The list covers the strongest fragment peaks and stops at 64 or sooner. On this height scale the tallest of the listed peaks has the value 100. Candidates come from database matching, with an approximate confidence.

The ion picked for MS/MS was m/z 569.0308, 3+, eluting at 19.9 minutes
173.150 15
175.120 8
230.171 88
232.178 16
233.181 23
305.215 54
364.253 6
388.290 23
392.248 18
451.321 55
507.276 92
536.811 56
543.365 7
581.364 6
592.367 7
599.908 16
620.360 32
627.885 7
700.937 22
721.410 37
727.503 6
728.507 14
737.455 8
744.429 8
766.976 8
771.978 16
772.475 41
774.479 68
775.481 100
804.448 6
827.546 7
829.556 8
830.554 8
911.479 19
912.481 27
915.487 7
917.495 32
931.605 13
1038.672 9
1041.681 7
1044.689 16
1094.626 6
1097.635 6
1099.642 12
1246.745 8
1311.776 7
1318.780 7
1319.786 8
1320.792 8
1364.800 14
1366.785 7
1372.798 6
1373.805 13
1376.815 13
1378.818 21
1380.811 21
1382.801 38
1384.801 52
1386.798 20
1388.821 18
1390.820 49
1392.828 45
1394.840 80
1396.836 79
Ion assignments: 305.215: intact tag, 364.253: a1, 392.248: b1, 451.321: y1, 507.276: b2, 543.365: y4(2+), 592.367: a3, 599.908: y5(2+), 620.360: b3, 627.885: b6(2+), 721.410: b4, 804.448: b5-H2O
Shortlist:
1. [+304.2071]-SDLTTK[+304.2071]K[+304.2071] (confidence 95%)
Mods: a TMTpro tag on the N-terminus, a TMTpro tag on K6 and a TMTpro tag on K7; Monoisotopic mass: 1704.0603 Da; Precursor mass error: +6.0 ppm; Bond coverage: 5 of 6; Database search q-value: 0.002; Protein: Ras-related protein Rab-1B (Rab1b, Q9D1G1); Location: 123-129; Organism: Mus musculus; Measured neutral mass: 1704.071 Da

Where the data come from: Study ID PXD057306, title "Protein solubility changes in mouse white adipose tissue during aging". This one is from Mus musculus. Sample details: run type: fraction series; material: white adipose tissue; fraction: basic pH reverse phase fraction 34. Proteolytic enzyme: trypsin. Peptides were fragmented with HCD and the spectra were recorded on Q Exactive HF.